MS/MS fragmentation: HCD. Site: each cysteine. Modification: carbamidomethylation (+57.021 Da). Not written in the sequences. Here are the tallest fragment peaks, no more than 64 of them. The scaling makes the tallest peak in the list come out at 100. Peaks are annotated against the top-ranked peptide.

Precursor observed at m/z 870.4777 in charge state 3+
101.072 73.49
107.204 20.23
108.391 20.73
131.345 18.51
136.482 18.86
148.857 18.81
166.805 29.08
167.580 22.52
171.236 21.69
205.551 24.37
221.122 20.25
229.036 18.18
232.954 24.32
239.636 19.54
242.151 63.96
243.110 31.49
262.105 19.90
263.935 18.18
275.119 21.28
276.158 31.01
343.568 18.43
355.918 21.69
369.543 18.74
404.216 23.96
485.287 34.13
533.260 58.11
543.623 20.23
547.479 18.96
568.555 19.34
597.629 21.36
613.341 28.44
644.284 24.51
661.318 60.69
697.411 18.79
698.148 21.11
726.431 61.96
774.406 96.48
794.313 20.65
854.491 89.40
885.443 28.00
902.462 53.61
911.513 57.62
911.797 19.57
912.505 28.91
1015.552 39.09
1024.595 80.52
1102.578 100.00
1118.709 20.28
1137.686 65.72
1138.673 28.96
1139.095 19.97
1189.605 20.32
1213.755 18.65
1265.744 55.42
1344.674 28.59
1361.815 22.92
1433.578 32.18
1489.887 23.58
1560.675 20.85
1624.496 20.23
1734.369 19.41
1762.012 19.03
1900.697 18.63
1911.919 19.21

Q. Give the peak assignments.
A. 101.072 -> imm Q | 242.151 -> internal QL | 243.110 -> internal QN | 276.158 -> y2 | 404.216 -> y3 | 485.287 -> b4 | 533.260 -> y4 | 613.341 -> b5 | 644.284 -> y5-NH3 | 661.318 -> y5 | 726.431 -> b6 | 774.406 -> y6 | 854.491 -> b7 | 885.443 -> y7-NH3 | 902.462 -> y7 | 911.513 -> b8 | 1015.552 -> y8 | 1024.595 -> b9 | 1102.578 -> y9 | 1137.686 -> b10 | 1265.744 -> b11 | 1344.674 -> y11

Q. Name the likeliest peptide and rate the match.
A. TRVQQLQGLLQNQSLQLQEQEK 0.99

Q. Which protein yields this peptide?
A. TRAF3-interacting JNK-activating modulator (TRAF3IP3, Q9Y228), residues 411 to 432.

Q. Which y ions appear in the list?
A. y2, y3, y4, y5, y6, y7, y8, y9 and y11.

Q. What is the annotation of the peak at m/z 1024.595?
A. The annotation at m/z 1024.595 is b9, which stands for the first 9 residues (TRVQQLQGL), charge 1+.